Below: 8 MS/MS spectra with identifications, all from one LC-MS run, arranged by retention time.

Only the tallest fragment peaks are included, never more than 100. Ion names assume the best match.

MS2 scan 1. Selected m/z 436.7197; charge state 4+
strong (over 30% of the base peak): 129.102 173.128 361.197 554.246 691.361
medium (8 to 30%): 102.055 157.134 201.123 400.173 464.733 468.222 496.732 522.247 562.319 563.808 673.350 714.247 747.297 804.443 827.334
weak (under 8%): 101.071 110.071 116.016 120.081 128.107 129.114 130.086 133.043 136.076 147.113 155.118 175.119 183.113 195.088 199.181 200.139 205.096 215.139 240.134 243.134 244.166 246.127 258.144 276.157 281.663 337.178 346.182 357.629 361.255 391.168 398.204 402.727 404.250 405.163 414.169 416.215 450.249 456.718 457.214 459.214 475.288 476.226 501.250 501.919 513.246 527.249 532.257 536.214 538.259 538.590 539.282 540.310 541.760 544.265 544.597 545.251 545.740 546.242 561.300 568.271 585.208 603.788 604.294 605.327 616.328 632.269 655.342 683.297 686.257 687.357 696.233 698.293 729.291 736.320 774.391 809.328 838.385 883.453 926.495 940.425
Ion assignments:
  147.113 y1 +K
  276.157 y2 +E
  404.250 y3 +K
  475.288 y4 +A
  562.319 y5 +S
  281.663 y5^2
  691.361 y6 +E
  346.182 y6^2
  804.443 y7 +I
  402.727 y7^2
  539.282 y9^2 +C(cam)L
  501.250 y13^3
  544.265 y14^3 +E
  243.134 b2 +IE
  538.259 b5 +GHT
  827.334 b7 +EC(cam)
  414.169 b7^2
  940.425 b8 +L
  527.249 b9^2 +I
  129.102 y1-18
  130.086 y1-17
  258.144 y2-18
  673.350 y6-18
  337.178 y6-18^2
  809.328 b7-18
  405.163 b7-18^2
  215.139 a2
  416.215 int ESAK
  102.055 E immonium
  110.071 H immonium
  133.043 C(cam) immonium
  544.597 y14^3 M+1
Leading candidate: IEGHTEC(cam)LIESAKEK
Probability: 99%

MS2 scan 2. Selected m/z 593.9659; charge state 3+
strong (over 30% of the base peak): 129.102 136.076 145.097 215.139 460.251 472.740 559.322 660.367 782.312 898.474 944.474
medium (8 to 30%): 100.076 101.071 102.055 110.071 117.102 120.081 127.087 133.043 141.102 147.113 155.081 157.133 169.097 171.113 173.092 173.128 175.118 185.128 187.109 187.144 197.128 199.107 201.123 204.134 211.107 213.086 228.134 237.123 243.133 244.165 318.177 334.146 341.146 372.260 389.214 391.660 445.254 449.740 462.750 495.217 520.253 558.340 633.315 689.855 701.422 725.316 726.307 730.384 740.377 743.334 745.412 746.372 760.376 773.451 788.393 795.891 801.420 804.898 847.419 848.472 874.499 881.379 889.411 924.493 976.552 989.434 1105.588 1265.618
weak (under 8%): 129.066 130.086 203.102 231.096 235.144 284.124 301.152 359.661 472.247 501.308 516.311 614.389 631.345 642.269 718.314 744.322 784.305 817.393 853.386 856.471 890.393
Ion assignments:
  147.113 y1 +K
  204.134 y2 +G
  318.177 y3 +N
  389.214 y4 +A
  460.251 y5 +A
  559.322 y6 +V
  660.367 y7 +T
  773.451 y8 +L
  874.499 y9 +T
  228.134 b2 +VQ
  743.334 b8
  129.102 y1-18
  130.086 y1-17
  187.109 y2-17
  301.152 y3-17
  211.107 b2-17
  725.316 b8-18
  726.307 b8-17
  989.434 b10-18
  101.071 Q immonium
  136.076 Y immonium
Leading candidate: VQGNDGATYTLTVAANGK
Probability: 99%
Probably co-isolated: HLGPDM(ox)DVPAGDIGVGGR (3+), giving y1 175.118, y5 445.254, b5 520.253, y6 558.340, y8 730.384, b7 782.312, y9 801.420, b8 881.379, y10 898.474

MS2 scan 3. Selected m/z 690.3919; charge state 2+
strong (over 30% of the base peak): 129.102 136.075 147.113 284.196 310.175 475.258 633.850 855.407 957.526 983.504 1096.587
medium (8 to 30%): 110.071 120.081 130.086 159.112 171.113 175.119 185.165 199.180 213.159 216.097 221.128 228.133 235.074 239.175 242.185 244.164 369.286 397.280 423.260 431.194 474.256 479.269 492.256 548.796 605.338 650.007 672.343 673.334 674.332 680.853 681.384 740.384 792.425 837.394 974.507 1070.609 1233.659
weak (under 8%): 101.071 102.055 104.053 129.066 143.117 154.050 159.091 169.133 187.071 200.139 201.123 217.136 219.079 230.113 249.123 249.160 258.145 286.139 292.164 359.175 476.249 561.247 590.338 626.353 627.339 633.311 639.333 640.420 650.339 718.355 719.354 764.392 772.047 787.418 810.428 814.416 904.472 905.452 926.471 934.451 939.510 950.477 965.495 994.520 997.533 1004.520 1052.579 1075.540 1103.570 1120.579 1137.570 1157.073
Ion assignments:
  147.113 y1 +K
  310.175 y2 +Y
  423.260 y3 +L
  639.333 y5 +TD
  740.384 y6 +T
  855.407 y7 +D
  983.504 y8 +K
  492.256 y8^2
  1096.587 y9 +I
  548.796 y9^2
  605.338 y10^2 +L
  633.850 y11^2 +G
  171.113 b2 +LG
  284.196 b3 +L
  397.280 b4 +I
  957.526 b9
  479.269 b9^2
  1070.609 b10 +L
  129.102 y1-18
  130.086 y1-17
  292.164 y2-18
  837.394 y7-18
  965.495 y8-18
  939.510 b9-18
  143.117 a2
  369.286 a4
  681.384 parent-18^2
  242.185 int IK
  136.075 Y immonium
Leading candidate: LGLIKDTTDLYK
Probability: 99%

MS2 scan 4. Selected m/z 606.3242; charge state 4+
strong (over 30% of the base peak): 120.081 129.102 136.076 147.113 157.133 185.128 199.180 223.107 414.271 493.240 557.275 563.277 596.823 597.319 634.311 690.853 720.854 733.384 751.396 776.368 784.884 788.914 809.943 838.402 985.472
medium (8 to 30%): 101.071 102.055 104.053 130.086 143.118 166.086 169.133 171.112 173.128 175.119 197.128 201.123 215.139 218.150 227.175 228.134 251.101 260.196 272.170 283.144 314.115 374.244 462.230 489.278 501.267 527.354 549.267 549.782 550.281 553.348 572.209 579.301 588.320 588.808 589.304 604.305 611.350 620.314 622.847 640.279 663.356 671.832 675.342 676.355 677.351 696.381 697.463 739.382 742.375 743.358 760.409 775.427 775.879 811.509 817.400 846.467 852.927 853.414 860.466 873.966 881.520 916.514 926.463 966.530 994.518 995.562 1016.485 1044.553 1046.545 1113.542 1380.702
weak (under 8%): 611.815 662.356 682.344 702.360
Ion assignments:
  147.113 y1 +K
  462.230 y5
  563.277 y6 +T
  676.355 y7 +I
  733.384 y8 +G
  846.467 y9 +I
  185.128 b2 +LA
  634.311 b10^2
  1380.702 b11 +I
  690.853 b11^2
  739.382 b12^2 +P
  788.914 b13^2 +V
  873.966 b15^2 +IG
  129.102 y1-18
  130.086 y1-17
  223.107 y5-17^2
  1046.545 y19-17^2
  682.344 b11-17^2
  1044.553 b19-17^2
  157.133 a2
  101.071 Q immonium
  102.055 E immonium
  120.081 F immonium
Leading candidate: LAEQHREQFQIPVIGITGSNGK
Probability: 90%

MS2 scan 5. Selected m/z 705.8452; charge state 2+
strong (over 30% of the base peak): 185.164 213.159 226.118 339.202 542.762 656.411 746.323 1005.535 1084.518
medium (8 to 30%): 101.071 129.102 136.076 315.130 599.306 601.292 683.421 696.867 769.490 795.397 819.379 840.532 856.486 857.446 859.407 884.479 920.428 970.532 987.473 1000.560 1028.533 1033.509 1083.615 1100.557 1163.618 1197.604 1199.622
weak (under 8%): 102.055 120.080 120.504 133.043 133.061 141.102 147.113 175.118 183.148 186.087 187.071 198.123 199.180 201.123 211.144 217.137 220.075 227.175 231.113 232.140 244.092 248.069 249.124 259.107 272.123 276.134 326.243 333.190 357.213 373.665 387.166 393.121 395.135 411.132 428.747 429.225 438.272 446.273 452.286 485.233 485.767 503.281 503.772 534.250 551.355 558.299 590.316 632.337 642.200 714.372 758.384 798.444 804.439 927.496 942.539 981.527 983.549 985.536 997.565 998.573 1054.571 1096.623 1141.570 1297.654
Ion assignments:
  175.118 y1 +R
  232.140 y2 +G
  333.190 y3 +T
  446.273 y4 +I
  656.411 y6 +PI
  769.490 y7 +I
  840.532 y8 +A
  1000.560 y9 +C(cam)
  1163.618 y10 +Y
  248.069 b2 +C(cam)S
  411.132 b3 +Y
  642.200 b5 +C(cam)A
  393.121 b3-18
  133.043 a1
  220.075 a2
  136.076 Y immonium
Leading candidate: C(cam)SYC(cam)AIPIITGR
Probability: 90%
Probably co-isolated: VILPQLPGC(cam)EAGR (2+), giving b2 213.159, b3 326.243, b5 551.355, y7 746.323, y8 859.407, y9 987.473, y10 1084.518, y11 1197.604

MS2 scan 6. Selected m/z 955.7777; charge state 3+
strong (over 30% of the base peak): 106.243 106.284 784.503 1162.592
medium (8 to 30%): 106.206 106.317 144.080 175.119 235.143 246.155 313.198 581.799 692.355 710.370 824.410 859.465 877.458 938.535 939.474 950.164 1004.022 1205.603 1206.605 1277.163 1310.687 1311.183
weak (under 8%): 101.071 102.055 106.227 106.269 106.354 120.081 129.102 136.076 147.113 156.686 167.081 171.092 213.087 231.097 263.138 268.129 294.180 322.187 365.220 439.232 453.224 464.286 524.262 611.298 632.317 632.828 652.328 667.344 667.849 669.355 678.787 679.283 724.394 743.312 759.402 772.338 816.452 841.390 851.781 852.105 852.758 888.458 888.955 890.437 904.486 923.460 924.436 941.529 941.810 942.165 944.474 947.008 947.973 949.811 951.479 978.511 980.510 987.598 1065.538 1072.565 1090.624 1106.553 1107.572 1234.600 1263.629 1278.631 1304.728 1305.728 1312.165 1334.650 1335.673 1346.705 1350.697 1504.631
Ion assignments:
  147.113 y1 +K
  365.220 y3 +FA
  464.286 y4 +V
  877.458 y8
  439.232 y8^2
  978.511 y9 +T
  1065.538 y10 +S
  1162.592 y11 +P
  581.799 y11^2
  1263.629 y12 +T
  632.317 y12^2
  263.138 b2 +YV
  129.102 y1-18
  524.262 y10-18^2
  235.143 a2
  101.071 Q immonium
  102.055 E immonium
  120.081 F immonium
  136.076 Y immonium
Leading candidate: YVSFDTQSSEETEVTPSTPGQMVFAK
Probability: 90%

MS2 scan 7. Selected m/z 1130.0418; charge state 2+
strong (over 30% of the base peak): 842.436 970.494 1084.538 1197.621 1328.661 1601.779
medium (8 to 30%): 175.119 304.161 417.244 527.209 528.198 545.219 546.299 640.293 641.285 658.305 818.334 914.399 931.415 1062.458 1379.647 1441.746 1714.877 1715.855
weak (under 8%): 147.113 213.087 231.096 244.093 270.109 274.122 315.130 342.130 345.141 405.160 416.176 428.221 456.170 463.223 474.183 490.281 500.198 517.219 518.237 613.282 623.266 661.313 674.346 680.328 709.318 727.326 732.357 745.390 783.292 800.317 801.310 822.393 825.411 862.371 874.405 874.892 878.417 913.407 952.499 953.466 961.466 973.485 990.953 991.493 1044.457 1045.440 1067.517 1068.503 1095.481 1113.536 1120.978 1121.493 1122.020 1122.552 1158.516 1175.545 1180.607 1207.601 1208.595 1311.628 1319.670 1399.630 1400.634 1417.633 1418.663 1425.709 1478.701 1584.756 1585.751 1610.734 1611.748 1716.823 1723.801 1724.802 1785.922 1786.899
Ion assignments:
  175.119 y1 +R
  304.161 y2 +E
  417.244 y3 +I
  674.346 y5 +QE
  745.390 y6 +A
  842.436 y7 +P
  970.494 y8 +Q
  1084.538 y9 +N
  1197.621 y10 +L
  1328.661 y11 +M
  1441.746 y12 +L
  1601.779 y13 +C(cam)
  231.096 b2 +ET
  474.183 b4 +EN
  545.219 b5 +A
  658.305 b6 +L
  818.334 b7 +C(cam)
  931.415 b8 +L
  1062.458 b9 +M
  1175.545 b10 +L
  1417.633 b12 +NQ
  825.411 y7-17
  953.466 y8-17
  1067.517 y9-17
  1311.628 y11-17
  1584.756 y13-17
  213.087 b2-18
  342.130 b3-18
  456.170 b4-18
  527.209 b5-18
  528.198 b5-17
  640.293 b6-18
  800.317 b7-18
  801.310 b7-17
  913.407 b8-18
  914.399 b8-17
  1044.457 b9-18
  1045.440 b9-17
  1158.516 b10-17
  1399.630 b12-18
  244.093 int EN
  274.122 int LC(cam)
  315.130 int ENA
  345.141 int TEN
  405.160 int C(cam)LM
  416.176 int TENA
  1400.634 b12-18 M+1
  1585.751 y13-17 M+1
Leading candidate: ETENALC(cam)LMLNQPAQEIER
Probability: 99%

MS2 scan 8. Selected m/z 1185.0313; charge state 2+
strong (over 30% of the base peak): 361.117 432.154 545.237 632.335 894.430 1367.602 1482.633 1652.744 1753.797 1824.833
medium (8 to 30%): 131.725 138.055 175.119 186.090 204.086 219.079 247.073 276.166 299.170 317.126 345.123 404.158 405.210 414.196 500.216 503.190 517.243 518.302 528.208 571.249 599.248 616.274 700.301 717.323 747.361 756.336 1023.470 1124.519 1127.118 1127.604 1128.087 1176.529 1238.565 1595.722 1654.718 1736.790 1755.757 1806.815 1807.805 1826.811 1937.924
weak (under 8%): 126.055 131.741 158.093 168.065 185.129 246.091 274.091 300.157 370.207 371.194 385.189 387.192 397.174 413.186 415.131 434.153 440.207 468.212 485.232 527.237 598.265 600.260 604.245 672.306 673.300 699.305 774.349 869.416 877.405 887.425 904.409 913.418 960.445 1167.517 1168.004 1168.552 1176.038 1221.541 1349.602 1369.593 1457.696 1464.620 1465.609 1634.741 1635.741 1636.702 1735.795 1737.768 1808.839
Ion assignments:
  175.119 y1 +R
  276.166 y2 +T
  405.210 y3 +E
  632.335 y5 +NL
  747.361 y6 +D
  894.430 y7 +F
  1023.470 y8 +E
  1124.519 y9 +T
  1238.565 y10 +N
  1367.602 y11 +E
  1482.633 y12 +D
  1595.722 y13 +L
  1652.744 y14 +G
  1753.797 y15 +T
  877.405 y15^2
  1824.833 y16 +A
  1937.924 y17 +L
  247.073 b2 +DM
  361.117 b3 +N
  432.154 b4 +A
  545.237 b5 +L
  616.274 b6 +A
  717.323 b7 +T
  774.349 b8 +G
  887.425 b9 +L
  158.093 y1-17
  1221.541 y10-17
  1349.602 y11-18
  1464.620 y12-18
  1465.609 y12-17
  1634.741 y14-18
  1806.815 y16-18
  1807.805 y16-17
  904.409 y16-17^2
  960.445 y17-18^2
  415.131 b4-17
  528.208 b5-17
  598.265 b6-18
  599.248 b6-17
  699.305 b7-18
  700.301 b7-17
  756.336 b8-18
  869.416 b9-18
  219.079 a2
  404.158 a4
  517.243 a5
  1176.038 parent-18^2
  1176.529 parent-17^2
  185.129 int AL
  246.091 int MN
  299.170 int NAL
  317.126 int MNA
  370.207 int NALA
  1635.741 y14-18 M+1
Leading candidate: DMNALATGLDENTEFDNLETR
Probability: 99%

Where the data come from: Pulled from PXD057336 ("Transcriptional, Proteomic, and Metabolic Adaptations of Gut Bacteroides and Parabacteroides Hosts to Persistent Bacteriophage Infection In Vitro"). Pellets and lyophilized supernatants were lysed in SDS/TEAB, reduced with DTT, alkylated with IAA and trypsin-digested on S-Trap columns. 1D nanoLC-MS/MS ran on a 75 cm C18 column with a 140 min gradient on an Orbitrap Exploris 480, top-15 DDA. Protease for the digest: trypsin. Acquisition details: instrument Orbitrap Exploris 480, fragmentation HCD.